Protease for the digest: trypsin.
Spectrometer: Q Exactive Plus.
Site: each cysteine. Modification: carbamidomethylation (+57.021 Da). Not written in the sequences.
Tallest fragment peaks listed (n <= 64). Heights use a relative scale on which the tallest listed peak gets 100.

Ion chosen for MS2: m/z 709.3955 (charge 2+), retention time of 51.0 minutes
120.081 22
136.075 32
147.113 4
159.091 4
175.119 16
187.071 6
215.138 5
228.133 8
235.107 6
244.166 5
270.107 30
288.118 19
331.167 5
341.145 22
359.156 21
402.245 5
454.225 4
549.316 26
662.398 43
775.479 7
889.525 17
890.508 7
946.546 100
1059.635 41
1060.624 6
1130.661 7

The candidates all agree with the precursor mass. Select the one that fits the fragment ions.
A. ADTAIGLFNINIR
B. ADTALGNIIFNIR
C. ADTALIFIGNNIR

Candidate B. Number of matched b and y ions: 9 for A, 12 for B and 8 for C.

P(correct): 99%
Peaks accounted for:
120.081 immonium F
175.119 y1
187.071 b2
228.133 int. NI
270.107 b3-H2O
288.118 b3
341.145 b4-H2O
359.156 b4
402.245 y3
454.225 b5-H2O
549.316 y4
662.398 y5
775.479 y6
889.525 y7
946.546 y8
1059.635 y9
1130.661 y10